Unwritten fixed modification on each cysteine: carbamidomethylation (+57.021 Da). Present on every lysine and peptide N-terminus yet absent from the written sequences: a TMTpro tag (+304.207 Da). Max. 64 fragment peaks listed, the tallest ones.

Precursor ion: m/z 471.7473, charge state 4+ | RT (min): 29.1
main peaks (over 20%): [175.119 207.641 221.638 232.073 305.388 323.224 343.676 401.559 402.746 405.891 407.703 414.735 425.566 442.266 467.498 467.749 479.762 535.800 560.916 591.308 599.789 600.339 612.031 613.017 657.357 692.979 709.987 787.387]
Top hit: HEDQLEVTREPAR (firm)
Chemical formula: C73[13C]7H131N23[15N]2O27
Calculated monoisotopic mass: 1882.9822 Da
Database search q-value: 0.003
Protein: Ankyrin repeat and LEM domain-containing protein 2 (ANKLE2, Q86XL3)
Location: 810-822
Species: Homo sapiens
Neutral mass: 1882.960 Da
Marked peaks:
  175.119 y(1)
  221.638 b(1)^2
  343.676 b(3)^2
  407.703 b(4)^2
  414.735 y(7)^2
  442.266 b(1)
  467.498 p-NH3^4
  467.749 p-NH3^4 M+1
  535.800 y(9)^2
  591.308 y(10)-NH3^2
  657.357 y(11)^2

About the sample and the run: The study's record names Homo sapiens and Bos taurus. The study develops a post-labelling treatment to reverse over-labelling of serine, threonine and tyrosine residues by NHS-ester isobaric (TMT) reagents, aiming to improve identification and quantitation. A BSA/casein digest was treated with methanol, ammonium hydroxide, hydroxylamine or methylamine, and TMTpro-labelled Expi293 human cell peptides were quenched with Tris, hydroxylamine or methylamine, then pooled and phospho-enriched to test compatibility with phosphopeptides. The sample: strain: Expi293; material: cell line tryptic peptides; treatment: Tris quench. The proteins had been digested by trypsin. Acquired on Orbitrap Ascend with HCD.